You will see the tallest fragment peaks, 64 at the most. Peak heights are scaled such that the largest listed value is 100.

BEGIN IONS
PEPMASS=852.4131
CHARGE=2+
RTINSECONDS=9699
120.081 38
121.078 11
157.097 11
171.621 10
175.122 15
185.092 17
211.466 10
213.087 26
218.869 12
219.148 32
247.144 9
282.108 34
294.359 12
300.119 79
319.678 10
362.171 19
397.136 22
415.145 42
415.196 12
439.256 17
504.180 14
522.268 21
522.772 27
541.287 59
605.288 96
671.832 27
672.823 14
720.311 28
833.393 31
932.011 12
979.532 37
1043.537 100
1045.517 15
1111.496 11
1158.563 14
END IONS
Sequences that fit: {"VFDPSDPILDPM[+15.9949]WR": "99%"}
Modifications: oxidation on M12
Calculated monoisotopic mass: 1702.8025 Da
Share of listed intensity explained: 82%
From protein: Photosystem II CP47 reaction center protein (psbB, Q6YXM8)
Species: Physcomitrium patens
Measured neutral mass: 1702.812 Da
Specificity: one end was not made by the enzyme
Order not fixed by the main ion series: V1-F2, P4-S5, P7-I8, P11-W13
Peak labels: 120.081 -> immonium F; 157.097 -> int PS-CO; 175.122 -> y1; 185.092 -> int PS; 213.087 -> int DP; 219.148 -> a2; 247.144 -> b2; 282.108 -> int DPS-H2O; 300.119 -> int DPS; 362.171 -> b3; 415.145 -> int DPSD; 439.256 -> int DPIL; 522.268 -> y8++; 522.772 -> y8++ 13C; 541.287 -> y4-CH4SO; 605.288 -> y4; 671.832 -> y11++; 720.311 -> y5; 833.393 -> y6; 979.532 -> y8-CH4SO; 1043.537 -> y8; 1158.563 -> y9

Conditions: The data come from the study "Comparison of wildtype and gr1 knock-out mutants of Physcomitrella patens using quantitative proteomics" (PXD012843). Taxonomy: Physcomitrium patens. Experimental condition: material: protonema; treatment: low light; mixed genotypes: wild type background (plastid roGFP2 sensor line) and gr1 knockout. Proteins were digested with trypsin. Setup: Q Exactive, HCD.